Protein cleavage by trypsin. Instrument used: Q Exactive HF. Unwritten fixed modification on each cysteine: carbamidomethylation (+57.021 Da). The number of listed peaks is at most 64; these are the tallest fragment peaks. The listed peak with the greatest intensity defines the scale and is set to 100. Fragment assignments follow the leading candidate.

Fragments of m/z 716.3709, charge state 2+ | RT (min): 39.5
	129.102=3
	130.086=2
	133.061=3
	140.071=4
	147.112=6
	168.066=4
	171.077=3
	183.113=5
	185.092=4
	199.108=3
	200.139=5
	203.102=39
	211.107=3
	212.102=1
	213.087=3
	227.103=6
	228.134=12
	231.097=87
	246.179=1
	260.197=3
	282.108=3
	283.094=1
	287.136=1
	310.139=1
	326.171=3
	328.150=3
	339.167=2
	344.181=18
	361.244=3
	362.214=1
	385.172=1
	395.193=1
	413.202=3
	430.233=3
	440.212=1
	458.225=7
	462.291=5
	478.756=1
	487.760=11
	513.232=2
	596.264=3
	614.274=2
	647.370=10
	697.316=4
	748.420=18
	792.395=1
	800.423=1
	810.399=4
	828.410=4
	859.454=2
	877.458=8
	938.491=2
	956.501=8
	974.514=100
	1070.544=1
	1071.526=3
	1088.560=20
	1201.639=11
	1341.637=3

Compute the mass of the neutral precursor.
The neutral mass is 1430.727 Da, from (m/z − 1.00728) × 2.

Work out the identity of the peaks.
147.112 y1 | 260.197 y2 | 361.244 y3 | 462.291 y4 | 647.370 y6 | 748.420 y7 | 877.458 y8 | 974.514 y9 | 487.760 y9²⁺ | 1088.560 y10 | 1201.639 y11 | 231.097 b2 | 344.181 b3 | 458.225 b4 | 129.102 y1-H2O | 130.086 y1-NH3 | 859.454 y8-H2O | 430.233 y8-H2O²⁺ | 956.501 y9-H2O | 478.756 y9-H2O²⁺ | 1070.544 y10-H2O | 1071.526 y10-NH3 | 213.087 b2-H2O | 326.171 b3-H2O | 440.212 b4-H2O | 203.102 a2 | 199.108 internal-PE-CO | 200.139 internal-LN-CO | 212.102 internal-NP | 227.103 internal-PE | 228.134 internal-LN | 287.136 internal-TGQ | 310.139 internal-PET-H2O | 328.150 internal-PET | 385.172 internal-PETG | 513.232 internal-PETGQ | 614.274 internal-PETGQT

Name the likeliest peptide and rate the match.
TELNPETGQTTIK
Confidence: high, 99%

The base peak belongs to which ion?
m/z 974.514 is assigned as y9, that is, the last 9 residues (PETGQTTIK), charge 1+.

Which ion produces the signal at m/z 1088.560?
At m/z 1088.560 the ion is y10, which denotes the last 10 residues (NPETGQTTIK), charge 1+.

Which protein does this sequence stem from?
Elongation factor G (fusA, A0A4Y4B0X9, Microbacterium maritypicum), residues 447 to 459.

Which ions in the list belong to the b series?
b2, b3 and b4.